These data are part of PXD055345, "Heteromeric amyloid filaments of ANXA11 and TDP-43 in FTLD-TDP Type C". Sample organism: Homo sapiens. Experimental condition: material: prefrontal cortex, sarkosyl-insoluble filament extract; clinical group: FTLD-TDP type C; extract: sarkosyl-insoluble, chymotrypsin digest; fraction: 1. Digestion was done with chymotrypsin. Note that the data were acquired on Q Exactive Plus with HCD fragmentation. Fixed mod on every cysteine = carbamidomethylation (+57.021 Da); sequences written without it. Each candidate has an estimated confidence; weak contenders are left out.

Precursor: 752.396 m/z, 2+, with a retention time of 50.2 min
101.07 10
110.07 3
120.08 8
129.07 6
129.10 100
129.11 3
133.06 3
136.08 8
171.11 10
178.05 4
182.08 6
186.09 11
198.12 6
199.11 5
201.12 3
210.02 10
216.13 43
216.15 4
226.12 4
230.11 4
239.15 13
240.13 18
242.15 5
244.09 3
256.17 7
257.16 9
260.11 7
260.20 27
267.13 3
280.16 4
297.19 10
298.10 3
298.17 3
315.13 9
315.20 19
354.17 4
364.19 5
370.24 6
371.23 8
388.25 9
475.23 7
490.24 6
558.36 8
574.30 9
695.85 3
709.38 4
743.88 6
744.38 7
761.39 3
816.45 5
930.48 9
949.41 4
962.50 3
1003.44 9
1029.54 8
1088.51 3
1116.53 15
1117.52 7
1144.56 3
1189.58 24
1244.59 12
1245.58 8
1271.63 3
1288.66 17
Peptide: SKVCVNEEGIQKL
Confidence: 99%
Modifications: only the fixed ones
Chemical formula: C63H110N18O22S
Theoretical neutral mass: 1502.7763 Da
Intensity explained: 51%
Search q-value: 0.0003
Precursor neutral mass: 1502.777 Da
Residues the ladder does not order: S1-K2, K12-L13
Assigned peaks:
- imm(Q), 101.07
- int. GI, 171.11
- b2-H2O, 198.12
- b2-NH3, 199.11
- b2, 216.13
- int. IQ, 242.15
- int. NE, 244.09
- int. QK, 257.16
- int. VC, 260.11
- y2, 260.20
- b3-H2O, 297.19
- b3-NH3, 298.17
- b3, 315.20
- y3-H2O, 370.24
- y3-NH3, 371.23
- y3, 388.25
- b4, 475.23
- y5, 558.36
- b5, 574.30
- p-NH3++, 743.88
- p-NH3++ iso1, 744.38
- y7, 816.45
- y8, 930.48
- b9, 1003.44
- b10, 1116.53
- y10, 1189.58
- b11, 1244.59
- y11-NH3, 1271.63
- y11, 1288.66